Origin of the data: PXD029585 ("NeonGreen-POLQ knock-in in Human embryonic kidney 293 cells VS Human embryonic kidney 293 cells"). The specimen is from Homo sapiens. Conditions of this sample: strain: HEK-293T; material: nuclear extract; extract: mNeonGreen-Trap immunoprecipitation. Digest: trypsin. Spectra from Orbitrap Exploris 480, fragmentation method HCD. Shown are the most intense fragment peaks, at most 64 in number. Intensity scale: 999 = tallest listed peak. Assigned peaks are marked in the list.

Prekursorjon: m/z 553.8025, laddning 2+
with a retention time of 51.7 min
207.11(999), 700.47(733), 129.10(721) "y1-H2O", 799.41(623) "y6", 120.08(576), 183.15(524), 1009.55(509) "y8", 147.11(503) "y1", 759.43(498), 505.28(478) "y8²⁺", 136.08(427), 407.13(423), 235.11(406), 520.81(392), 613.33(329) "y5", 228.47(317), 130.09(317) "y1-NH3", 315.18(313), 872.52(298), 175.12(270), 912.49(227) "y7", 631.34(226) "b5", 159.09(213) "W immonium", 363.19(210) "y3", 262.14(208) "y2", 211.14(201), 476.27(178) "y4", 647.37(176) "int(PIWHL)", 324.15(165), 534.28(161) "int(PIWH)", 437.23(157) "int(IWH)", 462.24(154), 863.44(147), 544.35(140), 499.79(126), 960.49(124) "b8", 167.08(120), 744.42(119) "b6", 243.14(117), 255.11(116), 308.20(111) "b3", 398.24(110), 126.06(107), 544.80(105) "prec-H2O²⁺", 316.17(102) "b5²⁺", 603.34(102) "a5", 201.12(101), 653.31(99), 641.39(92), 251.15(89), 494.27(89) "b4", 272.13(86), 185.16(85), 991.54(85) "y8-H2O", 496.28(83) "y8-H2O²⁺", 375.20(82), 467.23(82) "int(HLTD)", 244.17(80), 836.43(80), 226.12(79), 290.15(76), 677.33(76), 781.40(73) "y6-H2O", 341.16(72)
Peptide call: PPIWHLTDK
Confidence in the match: 99%
PTMs: none | Elemental formula: C53H79N13O13 | Theoretical neutral mass: 1105.5920 Da | Bonds covered: 8 of 8 | Protein: Double-stranded RNA-specific adenosine deaminase (ADAR, P55265) | Residues: 350-358 | Precursor neutral mass: 1105.590 Da | Peptide ends: one end was not made by the enzyme | Stretches of unproven order: none